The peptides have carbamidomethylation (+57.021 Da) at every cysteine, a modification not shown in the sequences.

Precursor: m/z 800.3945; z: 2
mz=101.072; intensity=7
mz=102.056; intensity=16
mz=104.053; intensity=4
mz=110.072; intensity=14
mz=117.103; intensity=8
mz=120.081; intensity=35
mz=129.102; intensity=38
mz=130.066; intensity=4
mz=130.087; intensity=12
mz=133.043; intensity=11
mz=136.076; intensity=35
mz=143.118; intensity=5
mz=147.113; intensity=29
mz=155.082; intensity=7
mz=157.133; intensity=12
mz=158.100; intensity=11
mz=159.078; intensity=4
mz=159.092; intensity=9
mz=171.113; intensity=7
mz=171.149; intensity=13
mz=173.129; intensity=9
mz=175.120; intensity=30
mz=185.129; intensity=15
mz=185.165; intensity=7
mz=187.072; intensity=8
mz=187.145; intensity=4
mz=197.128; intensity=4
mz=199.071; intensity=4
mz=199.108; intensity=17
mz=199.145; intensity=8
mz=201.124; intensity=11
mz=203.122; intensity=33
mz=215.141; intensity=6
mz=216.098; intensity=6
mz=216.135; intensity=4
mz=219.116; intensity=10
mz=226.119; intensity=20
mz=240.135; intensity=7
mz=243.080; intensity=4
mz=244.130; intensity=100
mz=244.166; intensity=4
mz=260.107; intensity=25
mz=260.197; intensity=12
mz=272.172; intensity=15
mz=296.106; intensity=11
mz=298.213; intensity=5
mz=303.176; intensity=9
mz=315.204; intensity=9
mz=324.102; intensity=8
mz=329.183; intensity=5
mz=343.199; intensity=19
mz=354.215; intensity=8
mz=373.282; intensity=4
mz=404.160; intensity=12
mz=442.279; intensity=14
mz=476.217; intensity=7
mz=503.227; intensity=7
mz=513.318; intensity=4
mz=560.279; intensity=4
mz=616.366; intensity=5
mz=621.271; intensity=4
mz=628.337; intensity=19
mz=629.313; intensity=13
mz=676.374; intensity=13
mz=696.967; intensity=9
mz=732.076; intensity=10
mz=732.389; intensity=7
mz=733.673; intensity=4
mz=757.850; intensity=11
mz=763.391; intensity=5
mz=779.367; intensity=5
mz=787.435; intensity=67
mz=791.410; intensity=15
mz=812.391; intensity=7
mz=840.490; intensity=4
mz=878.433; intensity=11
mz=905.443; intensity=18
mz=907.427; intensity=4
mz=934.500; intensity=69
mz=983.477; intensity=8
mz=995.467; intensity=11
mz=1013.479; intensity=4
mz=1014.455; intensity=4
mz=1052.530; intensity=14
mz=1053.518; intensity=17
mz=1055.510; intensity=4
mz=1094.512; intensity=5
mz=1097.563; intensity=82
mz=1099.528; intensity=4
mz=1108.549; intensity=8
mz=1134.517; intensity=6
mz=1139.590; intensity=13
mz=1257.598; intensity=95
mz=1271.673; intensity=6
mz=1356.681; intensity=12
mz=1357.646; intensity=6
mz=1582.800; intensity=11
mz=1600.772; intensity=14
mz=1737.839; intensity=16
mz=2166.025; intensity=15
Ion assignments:
- 147.113: y1
- 260.197: y2
- 373.282: y3
- 616.366: y5
- 787.435: y7
- 934.500: y8
- 1097.563: y9
- 1257.598: y10
- 244.130: b3
- 343.199: b4
- 503.227: b5
- 129.102: y1-H2O
- 130.087: y1-NH3
- 226.119: b3-H2O
- 216.135: a3
- 315.204: a4
- 171.149: internal-VV-CO
- 199.145: internal-VV
- 260.107: internal-VC
- 296.106: internal-CY-CO
- 324.102: internal-CY
- 102.056: imm E
- 120.081: imm F
- 133.043: imm C(cam)
- 136.076: imm Y
Call: SGVVCYFGNNEIIK
Confidence in the match: secure
Other possibilities: none
Modifications: only the fixed ones; Calculated monoisotopic mass: 1598.7763 Da; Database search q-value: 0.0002; From protein: NAD(P)-binding domain-containing protein (Tb08.12O16.240, Q57YG3); Position in protein: 269-282; Species: Trypanosoma brucei; Precursor neutral mass: 1598.774 Da; Residues whose order the peaks leave open: S1-V3, G8-N9, N10-E11

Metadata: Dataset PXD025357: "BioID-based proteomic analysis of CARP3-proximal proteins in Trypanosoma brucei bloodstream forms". The sample was sourced from Trypanosoma brucei. The sample: material: cells; time: bloodstream form. The proteins underwent trypsin digestion. Measurements were performed with Q Exactive as the instrument. The peak lists were processed by MaxQuant, which moves fragments of known charge to their 1+ m/z.